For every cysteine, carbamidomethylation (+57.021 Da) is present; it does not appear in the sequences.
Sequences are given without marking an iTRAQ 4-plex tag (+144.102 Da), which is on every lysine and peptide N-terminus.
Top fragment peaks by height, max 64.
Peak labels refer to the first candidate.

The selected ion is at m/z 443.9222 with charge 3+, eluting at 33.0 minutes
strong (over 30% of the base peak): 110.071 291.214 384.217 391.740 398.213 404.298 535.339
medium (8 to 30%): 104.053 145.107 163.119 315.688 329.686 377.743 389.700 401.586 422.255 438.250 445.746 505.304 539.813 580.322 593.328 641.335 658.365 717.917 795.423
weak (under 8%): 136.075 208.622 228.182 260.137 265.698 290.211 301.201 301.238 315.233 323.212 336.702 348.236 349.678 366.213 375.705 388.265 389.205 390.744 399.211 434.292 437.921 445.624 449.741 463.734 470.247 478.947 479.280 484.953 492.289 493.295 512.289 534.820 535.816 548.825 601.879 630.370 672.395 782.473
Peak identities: y(1) at 291.214, y(2) at 404.298, y(3) at 535.339, y(4) at 672.395, y(4)^2 at 336.702, y(7)^2 at 535.816, b(1) at 260.137, b(2)^2 at 208.622, b(4) at 658.365, b(4)^2 at 329.686, b(5) at 795.423, b(5)^2 at 398.213, b(6)^2 at 463.734, b(2)-NH3 at 399.211, b(3)-NH3 at 512.289, b(4)-NH3 at 641.335, b(5)-H2O^2 at 389.205, b(5)-NH3^2 at 389.700, a(4) at 630.370, precursor-H2O^3 at 437.921, precursor-NH3^3 at 438.250, immonium M at 104.053, immonium H at 110.071, intact tag at 145.107
Sequence: DRLEHMLK [very strong]
Modifications: only the fixed ones; Molecular formula: C52[13C]6H100N16[15N]2O15S; Backbone bonds with an ion: 6 of 7; From protein: Asparaginyl-tRNA synthetase (NARS2, Q96I59)

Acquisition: The sample was obtained from Homo sapiens. Sample details: strain: HCT116; material: cells; health: colorectal cancer; itraq mix: metastatic clone (116, 117) vs non-metastatic parent clone (114, 115). Proteins were digested with trypsin. The measurements were made on LTQ Orbitrap Velos.